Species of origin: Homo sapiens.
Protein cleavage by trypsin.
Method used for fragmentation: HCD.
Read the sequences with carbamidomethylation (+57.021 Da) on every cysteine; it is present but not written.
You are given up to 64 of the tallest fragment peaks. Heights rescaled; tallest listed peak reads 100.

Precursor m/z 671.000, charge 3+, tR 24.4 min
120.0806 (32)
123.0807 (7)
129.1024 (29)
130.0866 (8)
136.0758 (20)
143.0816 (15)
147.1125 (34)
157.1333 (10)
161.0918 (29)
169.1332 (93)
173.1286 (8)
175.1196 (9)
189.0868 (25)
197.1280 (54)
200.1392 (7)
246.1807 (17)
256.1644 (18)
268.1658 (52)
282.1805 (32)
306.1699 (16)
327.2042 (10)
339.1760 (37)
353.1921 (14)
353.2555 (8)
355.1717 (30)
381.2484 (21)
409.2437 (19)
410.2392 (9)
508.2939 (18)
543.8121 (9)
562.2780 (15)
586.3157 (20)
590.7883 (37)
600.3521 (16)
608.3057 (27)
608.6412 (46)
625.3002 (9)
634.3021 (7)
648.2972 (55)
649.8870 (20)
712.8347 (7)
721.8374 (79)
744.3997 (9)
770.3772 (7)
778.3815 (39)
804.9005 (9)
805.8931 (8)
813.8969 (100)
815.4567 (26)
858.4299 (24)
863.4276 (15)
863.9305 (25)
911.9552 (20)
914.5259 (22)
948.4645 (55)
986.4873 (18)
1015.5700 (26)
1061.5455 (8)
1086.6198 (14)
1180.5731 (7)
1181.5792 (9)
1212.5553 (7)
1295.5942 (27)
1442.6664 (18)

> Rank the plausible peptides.
TSPVAIFN[+0.9840]GHQNSTFYVK
Certainty: almost certain

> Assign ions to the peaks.
- imm F, 120.08
- y1-18, 129.10
- y1-17, 130.09
- imm Y, 136.08
- y1, 147.11
- a2, 161.09
- internal-PV-28, 169.13
- b2, 189.09
- internal-PV, 197.13
- y2, 246.18
- internal-PVA, 268.17
- internal-PVAI, 381.25
- y3, 409.24
- y9^2, 562.28
- y10^2, 590.79
- y16^3, 608.31
- y16^3 iso1, 608.64
- b12-18^2, 625.30
- b12^2, 634.30
- y11^2, 648.30
- y12-18^2, 712.83
- y12^2, 721.84
- y6, 744.40
- y13^2, 778.38
- y14-18^2, 804.90
- y14^2, 813.90
- y7, 858.43
- y15^2, 863.43
- y15^2 iso1, 863.93
- y16^2, 911.96
- y8, 986.49
- y10, 1180.57
- y10 iso1, 1181.58
- y11, 1295.59
- y12, 1442.67